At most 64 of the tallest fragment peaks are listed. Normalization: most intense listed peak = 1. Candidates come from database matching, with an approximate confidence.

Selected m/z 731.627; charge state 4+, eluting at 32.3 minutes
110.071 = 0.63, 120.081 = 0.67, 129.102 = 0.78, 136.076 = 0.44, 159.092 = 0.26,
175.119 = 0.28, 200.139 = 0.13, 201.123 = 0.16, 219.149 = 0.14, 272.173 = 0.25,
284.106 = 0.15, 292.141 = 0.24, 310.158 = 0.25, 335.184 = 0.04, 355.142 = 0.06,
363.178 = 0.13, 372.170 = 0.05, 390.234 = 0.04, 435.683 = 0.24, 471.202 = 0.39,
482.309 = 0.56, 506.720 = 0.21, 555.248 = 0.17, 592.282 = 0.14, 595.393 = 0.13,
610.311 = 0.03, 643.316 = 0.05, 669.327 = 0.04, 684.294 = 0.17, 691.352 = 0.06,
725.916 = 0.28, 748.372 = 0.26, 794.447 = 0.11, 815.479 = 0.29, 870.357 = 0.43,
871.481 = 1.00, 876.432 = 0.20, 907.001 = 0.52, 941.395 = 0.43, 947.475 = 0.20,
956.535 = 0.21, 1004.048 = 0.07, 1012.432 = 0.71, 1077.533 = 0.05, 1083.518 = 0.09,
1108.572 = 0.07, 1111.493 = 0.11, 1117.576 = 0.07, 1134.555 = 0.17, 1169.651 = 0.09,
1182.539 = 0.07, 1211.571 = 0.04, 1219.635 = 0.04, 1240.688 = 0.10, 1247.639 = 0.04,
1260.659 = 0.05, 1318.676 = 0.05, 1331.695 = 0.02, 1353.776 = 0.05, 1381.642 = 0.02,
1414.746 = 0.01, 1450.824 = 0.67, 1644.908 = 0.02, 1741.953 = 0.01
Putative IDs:
#1 ARPDDEEGAAVAPGHPLAK(bio)GYLPLPR 0.90
Monoisotopic mass: 2922.4810 Da
Share of listed intensity explained: 67%
Bond coverage: 19 of 25
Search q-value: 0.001
Protein: Choline/ethanolamine transporter FLVCR1 (FLVCR1, Q9Y5Y0)
Residues: 2-27
Organism: Homo sapiens
Residues whose order the peaks leave open: A1-D5, E7-G8, P23-L24
Marked peaks: 871.481: y14++, 1012.432: b10, 1450.824: y11, 110.071: Imm-H, 482.309: y4, 907.001: y15++, 136.076: Imm-Y, 870.357: b8, 941.395: b9, 471.202: b9++, 815.479: y7, 725.916: y11++, 175.119: y1, 272.173: y2, 292.141: int. PGH, 435.683: b8++, 506.720: b10++, 956.535: y16++, 555.248: b5, 684.294: b6, 595.393: y5, 363.178: int. APGH, 794.447: y12++, 1111.493: b11, 1240.688: y9, 1169.651: y8, 1083.518: b20++, 1182.539: b12, 1353.776: y10, 1644.908: y13, 1741.953: y14

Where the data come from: The sample is from Homo sapiens. TurboID streptavidin pull-down gel bands; reduction, alkylation, in-gel trypsin digestion. Digestion was done with trypsin. The data were collected using HCD fragmentation.